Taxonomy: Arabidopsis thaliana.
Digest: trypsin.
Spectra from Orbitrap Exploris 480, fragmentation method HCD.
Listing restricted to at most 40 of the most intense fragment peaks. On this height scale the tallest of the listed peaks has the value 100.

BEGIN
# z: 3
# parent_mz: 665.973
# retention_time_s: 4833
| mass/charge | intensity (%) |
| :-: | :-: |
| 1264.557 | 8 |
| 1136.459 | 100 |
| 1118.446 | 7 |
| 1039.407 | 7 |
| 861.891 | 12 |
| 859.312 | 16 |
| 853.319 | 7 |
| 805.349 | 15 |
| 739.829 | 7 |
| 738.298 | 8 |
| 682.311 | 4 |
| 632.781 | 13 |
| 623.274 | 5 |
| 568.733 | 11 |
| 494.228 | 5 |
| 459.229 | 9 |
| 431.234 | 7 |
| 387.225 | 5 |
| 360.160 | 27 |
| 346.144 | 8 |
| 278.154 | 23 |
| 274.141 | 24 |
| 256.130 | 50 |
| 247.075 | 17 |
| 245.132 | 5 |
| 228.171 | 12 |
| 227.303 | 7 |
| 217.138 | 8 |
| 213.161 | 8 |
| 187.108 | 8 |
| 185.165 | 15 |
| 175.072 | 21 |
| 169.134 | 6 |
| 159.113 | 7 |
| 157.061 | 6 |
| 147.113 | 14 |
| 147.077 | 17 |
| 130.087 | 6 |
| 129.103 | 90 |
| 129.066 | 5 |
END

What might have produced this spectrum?
SSVLMDVKPWDDETDMK [almost certain]

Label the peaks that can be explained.
| m/z | ion |
|---|---|
| 129.10 | y1-H2O |
| 130.09 | y1-NH3 |
| 147.08 | a2 |
| 147.11 | y1 |
| 157.06 | b2-H2O |
| 159.11 | internal SV-CO |
| 175.07 | b2 |
| 185.17 | internal VL-CO |
| 187.11 | internal SV |
| 213.16 | internal VL |
| 217.14 | internal LM-CO |
| 228.17 | internal VK |
| 245.13 | internal LM |
| 247.08 | internal MD |
| 256.13 | b3-H2O |
| 274.14 | b3 |
| 278.15 | y2 |
| 346.14 | internal MDV |
| 360.16 | internal LMD |
| 387.23 | b4 |
| 431.23 | internal SVLM |
| 459.23 | internal VLMD |
| 494.23 | y4 |
| 568.73 | y9^2 |
| 623.27 | y5 |
| 632.78 | y10^2 |
| 682.31 | y11^2 |
| 738.30 | y6 |
| 739.83 | y12^2 |
| 805.35 | y13^2 |
| 853.32 | y7 |
| 861.89 | y14^2 |
| 1039.41 | y8 |
| 1118.45 | y9-H2O |
| 1136.46 | y9 |
| 1264.56 | y10 |

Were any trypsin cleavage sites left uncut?
None present.

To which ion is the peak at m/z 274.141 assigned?
mz=274.141; ion=b3; description=the first 3 residues (SSV), charge 1+

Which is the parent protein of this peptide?
Elongation factor 1-beta 2 (At5g19510, Q9SCX3), residues 136 to 152 (other genes whose proteins hold it: 2).